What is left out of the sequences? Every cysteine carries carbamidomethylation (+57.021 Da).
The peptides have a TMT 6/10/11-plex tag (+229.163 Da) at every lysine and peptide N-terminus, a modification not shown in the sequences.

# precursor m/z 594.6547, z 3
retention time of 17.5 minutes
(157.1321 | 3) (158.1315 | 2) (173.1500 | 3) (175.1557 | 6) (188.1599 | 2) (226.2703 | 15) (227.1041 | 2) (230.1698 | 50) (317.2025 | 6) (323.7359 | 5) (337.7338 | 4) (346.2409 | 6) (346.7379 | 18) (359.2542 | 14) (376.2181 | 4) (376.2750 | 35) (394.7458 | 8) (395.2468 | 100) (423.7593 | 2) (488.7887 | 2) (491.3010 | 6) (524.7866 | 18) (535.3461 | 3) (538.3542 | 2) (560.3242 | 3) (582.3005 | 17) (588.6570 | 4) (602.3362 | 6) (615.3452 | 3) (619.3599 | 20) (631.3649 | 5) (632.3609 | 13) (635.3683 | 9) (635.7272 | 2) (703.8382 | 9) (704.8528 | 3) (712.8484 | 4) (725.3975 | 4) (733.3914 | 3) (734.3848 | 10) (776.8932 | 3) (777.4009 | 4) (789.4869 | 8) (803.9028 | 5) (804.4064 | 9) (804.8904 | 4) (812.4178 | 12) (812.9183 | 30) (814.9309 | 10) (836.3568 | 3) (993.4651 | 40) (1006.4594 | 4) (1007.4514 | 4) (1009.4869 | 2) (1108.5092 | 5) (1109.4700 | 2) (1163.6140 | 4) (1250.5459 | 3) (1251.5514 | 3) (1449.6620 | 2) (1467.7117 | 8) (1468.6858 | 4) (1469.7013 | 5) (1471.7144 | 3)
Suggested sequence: SKN(+0.98)GSDDQDK
Estimated confidence: 99%
Modified residues: deamidation on N3 | Calculated monoisotopic mass: 1780.9412 Da | Bond coverage: 8 of 9 | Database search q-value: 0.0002 | Protein: Kinectin (KTN1, Q86UP2) | Residues: 170-179 | Protein's organism: Homo sapiens | Precursor neutral mass: 1780.942 Da | Residues the ladder does not order: S5-D6
Explained peaks:
395.2468 b3(2+)
230.1698 cleaved tag
993.4651 y7
376.2750 y1
619.3599 y3
524.7866 b6(2+)
582.3005 b7(2+)
359.2542 y1-NH3
734.3848 y4
703.8382 b9(2+)
789.4869 b3
602.3362 y3-NH3
491.3010 y2
317.2025 b1
1108.5092 y8
337.7338 b2(2+)
588.6570 p-H2O(3+)
423.7593 b4(2+)

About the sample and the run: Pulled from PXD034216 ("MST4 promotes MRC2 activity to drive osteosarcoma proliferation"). Sample from Homo sapiens. Conditions of this sample: strain: SaOS-2; material: osteosarcoma cells; tmt mix: MST4 overexpression and empty vector control, three replicates each. The proteins had been digested by trypsin. Instrument: Orbitrap Fusion (fragmentation by HCD).